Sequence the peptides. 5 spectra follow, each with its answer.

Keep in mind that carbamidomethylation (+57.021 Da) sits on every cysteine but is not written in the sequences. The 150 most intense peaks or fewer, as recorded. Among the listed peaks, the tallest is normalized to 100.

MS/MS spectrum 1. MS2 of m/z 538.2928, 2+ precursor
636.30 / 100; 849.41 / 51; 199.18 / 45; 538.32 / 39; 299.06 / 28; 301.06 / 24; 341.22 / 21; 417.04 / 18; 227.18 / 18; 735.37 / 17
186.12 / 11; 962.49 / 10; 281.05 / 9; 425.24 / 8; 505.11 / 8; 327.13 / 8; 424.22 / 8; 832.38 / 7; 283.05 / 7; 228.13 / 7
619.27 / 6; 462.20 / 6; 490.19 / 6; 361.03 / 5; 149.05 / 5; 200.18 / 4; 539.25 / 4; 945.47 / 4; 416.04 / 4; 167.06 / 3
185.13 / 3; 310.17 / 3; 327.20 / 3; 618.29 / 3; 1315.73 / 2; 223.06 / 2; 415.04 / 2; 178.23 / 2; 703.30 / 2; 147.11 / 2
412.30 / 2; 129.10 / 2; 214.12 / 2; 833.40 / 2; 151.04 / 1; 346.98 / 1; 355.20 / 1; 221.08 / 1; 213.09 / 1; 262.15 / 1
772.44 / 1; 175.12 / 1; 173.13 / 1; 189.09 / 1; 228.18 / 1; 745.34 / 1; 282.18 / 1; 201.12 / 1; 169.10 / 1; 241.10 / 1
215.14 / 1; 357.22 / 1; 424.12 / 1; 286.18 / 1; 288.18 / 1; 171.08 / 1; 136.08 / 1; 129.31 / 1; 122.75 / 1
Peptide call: LLNVPDNYK 99%
Molecular formula: C49H78N12O15
Monoisotopic mass: 1074.5710 Da
Cleavages seen: 7 of 8
Species: Trichoplusia ni
Peak identities: 129.10 is y1-H2O; 136.08 is immonium Y; 147.11 is y1; 186.12 is internal NV-CO; 199.18 is a2; 200.18 is a2 iso1; 213.09 is internal PD; 214.12 is internal NV; 227.18 is b2; 228.13 is internal LN; 228.18 is b2 iso1; 310.17 is y2; 327.13 is internal PDN; 327.20 is internal LNV; 341.22 is b3; 424.22 is y3; 490.19 is internal PDNY; 618.29 is y5-H2O; 619.27 is y5-NH3; 636.30 is y5; 735.37 is y6; 832.38 is y7-NH3; 849.41 is y7; 945.47 is y8-NH3; 962.49 is y8

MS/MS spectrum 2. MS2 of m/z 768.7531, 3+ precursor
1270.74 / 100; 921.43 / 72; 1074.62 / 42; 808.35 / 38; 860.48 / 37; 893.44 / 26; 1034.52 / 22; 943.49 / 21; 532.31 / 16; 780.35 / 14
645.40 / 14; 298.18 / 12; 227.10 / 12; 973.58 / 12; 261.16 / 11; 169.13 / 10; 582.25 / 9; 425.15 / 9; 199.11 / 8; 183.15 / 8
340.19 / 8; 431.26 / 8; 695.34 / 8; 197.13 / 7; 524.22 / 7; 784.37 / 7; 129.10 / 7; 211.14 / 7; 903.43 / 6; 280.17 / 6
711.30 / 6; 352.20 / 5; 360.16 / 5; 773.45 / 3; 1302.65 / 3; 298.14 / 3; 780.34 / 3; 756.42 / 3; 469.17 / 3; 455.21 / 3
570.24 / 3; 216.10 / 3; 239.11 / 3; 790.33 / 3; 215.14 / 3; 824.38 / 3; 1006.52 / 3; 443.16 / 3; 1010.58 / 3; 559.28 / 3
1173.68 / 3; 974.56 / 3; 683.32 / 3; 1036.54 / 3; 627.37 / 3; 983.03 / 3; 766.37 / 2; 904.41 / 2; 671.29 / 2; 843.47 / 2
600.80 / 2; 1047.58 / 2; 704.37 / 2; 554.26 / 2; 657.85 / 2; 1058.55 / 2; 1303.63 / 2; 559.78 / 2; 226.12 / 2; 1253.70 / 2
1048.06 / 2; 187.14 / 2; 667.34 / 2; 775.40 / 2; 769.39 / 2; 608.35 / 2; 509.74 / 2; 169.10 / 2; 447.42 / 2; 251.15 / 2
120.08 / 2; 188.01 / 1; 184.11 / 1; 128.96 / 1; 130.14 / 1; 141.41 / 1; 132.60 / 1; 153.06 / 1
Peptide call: LPEIDDTHLPVTISQLTGINK 99%
Molecular formula: C102H170N26O34
Monoisotopic mass: 2303.2373 Da
Cleavages seen: 15 of 20
Species: Trichoplusia ni
Peak identities: 129.10 is y1-H2O; 169.13 is internal PV-CO; 183.15 is a2; 187.14 is internal TI-CO; 197.13 is internal PV; 199.11 is internal PE-CO; 211.14 is b2; 215.14 is internal TI; 216.10 is internal SQ; 227.10 is internal PE; 239.11 is internal TH; 251.15 is internal HL; 261.16 is y2; 280.17 is internal PVT-H2O; 298.18 is internal PVT; 340.19 is b3; 352.20 is internal THL; 431.26 is y4; 455.21 is internal PEID; 532.31 is y5; 570.24 is internal PEIDD; 627.37 is y12-NH3²⁺; 645.40 is y6; 671.29 is internal PEIDDT; 683.32 is b6; 756.42 is y7-NH3; 766.37 is b7-H2O; 773.45 is y7; 784.37 is b7; 843.47 is y8-NH3; 860.48 is y8; 893.44 is a8; 903.43 is b8-H2O; 921.43 is b8; 973.58 is y9; 983.03 is y18²⁺; 1006.52 is a9; 1034.52 is b9; 1074.62 is y10; 1173.68 is y11; 1253.70 is y12-NH3; 1270.74 is y12

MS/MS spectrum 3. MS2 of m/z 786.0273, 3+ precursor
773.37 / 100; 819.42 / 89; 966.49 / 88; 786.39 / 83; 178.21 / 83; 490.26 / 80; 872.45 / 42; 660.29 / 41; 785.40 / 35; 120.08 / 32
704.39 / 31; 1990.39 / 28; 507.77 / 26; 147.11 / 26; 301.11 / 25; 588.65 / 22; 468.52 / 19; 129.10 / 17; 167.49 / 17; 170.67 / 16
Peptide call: KEESGEIVCNDEFDTISLDR 90%
Molecular formula: C97H154N26O40S
Monoisotopic mass: 2355.0536 Da
Cleavages seen: 7 of 19
Peak identities: 120.08 is immonium F; 490.26 is y4; 660.29 is b6; 704.39 is y6; 773.37 is b7; 819.42 is y7; 872.45 is b8; 966.49 is y8

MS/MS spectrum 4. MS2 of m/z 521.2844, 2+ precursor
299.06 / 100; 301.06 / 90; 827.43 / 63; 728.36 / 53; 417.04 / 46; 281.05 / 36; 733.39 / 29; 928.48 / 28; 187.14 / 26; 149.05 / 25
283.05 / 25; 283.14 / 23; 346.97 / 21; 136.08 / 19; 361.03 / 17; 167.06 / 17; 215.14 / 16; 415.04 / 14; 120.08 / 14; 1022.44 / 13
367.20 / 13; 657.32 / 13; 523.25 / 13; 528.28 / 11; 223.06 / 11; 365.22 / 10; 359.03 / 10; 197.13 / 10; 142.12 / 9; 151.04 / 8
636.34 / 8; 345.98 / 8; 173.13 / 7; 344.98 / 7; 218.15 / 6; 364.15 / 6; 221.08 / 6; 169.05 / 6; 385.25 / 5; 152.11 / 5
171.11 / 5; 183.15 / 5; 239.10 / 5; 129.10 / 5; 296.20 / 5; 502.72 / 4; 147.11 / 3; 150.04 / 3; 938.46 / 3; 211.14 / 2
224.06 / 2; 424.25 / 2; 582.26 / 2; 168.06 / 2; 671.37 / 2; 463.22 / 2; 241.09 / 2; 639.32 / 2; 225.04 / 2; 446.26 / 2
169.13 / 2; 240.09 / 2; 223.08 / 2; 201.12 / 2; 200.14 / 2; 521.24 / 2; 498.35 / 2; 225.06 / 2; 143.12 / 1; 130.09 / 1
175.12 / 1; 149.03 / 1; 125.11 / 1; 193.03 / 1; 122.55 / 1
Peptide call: LTVAEYFAK 99%
Molecular formula: C50H76N10O14
Monoisotopic mass: 1040.5542 Da
Cleavages seen: 8 of 8
Species: Trichoplusia ni
Peak identities: 120.08 is immonium F; 129.10 is y1-H2O; 130.09 is y1-NH3; 136.08 is immonium Y; 147.11 is y1; 187.14 is a2; 197.13 is b2-H2O; 200.14 is y2-H2O; 201.12 is y2-NH3; 215.14 is b2; 218.15 is y2; 296.20 is b3-H2O; 364.15 is internal AEY; 365.22 is y3; 463.22 is internal VAEY; 528.28 is y4; 639.32 is y5-H2O; 657.32 is y5; 728.36 is y6; 827.43 is y7; 928.48 is y8

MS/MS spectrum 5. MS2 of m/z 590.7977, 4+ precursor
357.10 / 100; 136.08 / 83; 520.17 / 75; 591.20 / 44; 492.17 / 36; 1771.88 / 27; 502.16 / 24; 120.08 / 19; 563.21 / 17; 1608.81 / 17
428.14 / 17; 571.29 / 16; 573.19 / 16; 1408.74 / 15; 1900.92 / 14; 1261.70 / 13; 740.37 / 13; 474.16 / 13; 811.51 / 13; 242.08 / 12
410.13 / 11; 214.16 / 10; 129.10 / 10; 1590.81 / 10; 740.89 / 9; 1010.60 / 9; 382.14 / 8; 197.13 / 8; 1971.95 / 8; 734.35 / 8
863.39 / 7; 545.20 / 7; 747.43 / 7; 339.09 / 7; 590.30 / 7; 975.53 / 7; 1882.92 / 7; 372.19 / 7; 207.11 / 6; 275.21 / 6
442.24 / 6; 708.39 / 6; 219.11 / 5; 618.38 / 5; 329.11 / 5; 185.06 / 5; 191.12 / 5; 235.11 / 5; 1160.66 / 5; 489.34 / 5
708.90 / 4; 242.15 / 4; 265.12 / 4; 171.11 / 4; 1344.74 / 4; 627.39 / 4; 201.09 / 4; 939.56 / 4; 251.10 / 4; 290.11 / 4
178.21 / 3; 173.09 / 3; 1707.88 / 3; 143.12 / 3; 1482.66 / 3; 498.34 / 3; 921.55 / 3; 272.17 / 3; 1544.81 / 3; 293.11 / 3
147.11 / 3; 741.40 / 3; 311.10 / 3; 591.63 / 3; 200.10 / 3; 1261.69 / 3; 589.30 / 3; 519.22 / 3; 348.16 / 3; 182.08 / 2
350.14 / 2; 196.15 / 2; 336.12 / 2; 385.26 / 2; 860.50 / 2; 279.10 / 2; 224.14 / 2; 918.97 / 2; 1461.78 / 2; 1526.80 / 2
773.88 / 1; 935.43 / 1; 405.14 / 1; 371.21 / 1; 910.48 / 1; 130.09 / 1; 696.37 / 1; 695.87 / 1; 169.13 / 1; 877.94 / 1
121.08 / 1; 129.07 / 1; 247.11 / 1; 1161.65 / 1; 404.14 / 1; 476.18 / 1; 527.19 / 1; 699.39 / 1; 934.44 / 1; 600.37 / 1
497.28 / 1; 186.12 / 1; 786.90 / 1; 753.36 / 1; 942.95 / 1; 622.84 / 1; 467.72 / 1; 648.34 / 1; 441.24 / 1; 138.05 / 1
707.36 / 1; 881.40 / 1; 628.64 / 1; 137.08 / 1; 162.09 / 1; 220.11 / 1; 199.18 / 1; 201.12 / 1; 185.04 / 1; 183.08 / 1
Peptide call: QIFAEYEAM(ox)TGKDIEETIKK 99%
Molecular formula: C104H166N24O36S
Monoisotopic mass: 2359.1617 Da
Cleavages seen: 16 of 19
Species: Trichoplusia ni
Peak identities: 120.08 is immonium F; 121.08 is immonium F iso1; 129.10 is y1-H2O; 130.09 is y1-NH3; 136.08 is immonium Y; 137.08 is immonium Y iso1; 147.11 is y1; 214.16 is a2; 224.14 is b2-H2O; 242.15 is b2; 275.21 is y2; 348.16 is internal FAE; 371.21 is b3-H2O; 372.19 is b3-NH3; 442.24 is b4-H2O; 489.34 is y4; 571.29 is b5-H2O; 600.37 is y5-H2O; 618.38 is y5; 622.84 is y11-NH3²⁺; 695.87 is y12-H2O²⁺; 696.37 is y12-H2O²⁺ iso1; 734.35 is b6-H2O; 747.43 is y6; 860.50 is y7; 863.39 is b7-H2O; 877.94 is y15-NH3²⁺; 881.40 is b7; 934.44 is b8-H2O; 975.53 is y8; 1160.66 is y10; 1261.70 is y11; 1344.74 is y12-CH4SO; 1408.74 is y12; 1482.66 is b13-H2O; 1544.81 is y14-CH4SO; 1590.81 is y14-H2O; 1608.81 is y14; 1707.88 is y15-CH4SO; 1771.88 is y15; 1882.92 is y16-H2O; 1900.92 is y16; 1971.95 is y17

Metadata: The study covers Spodoptera frugiperda and Trichoplusia ni. The peptides come from proteins digested with trypsin. These are deconvoluted peaks, so an ion of higher charge, the precursor included, can appear at its 1+ m/z.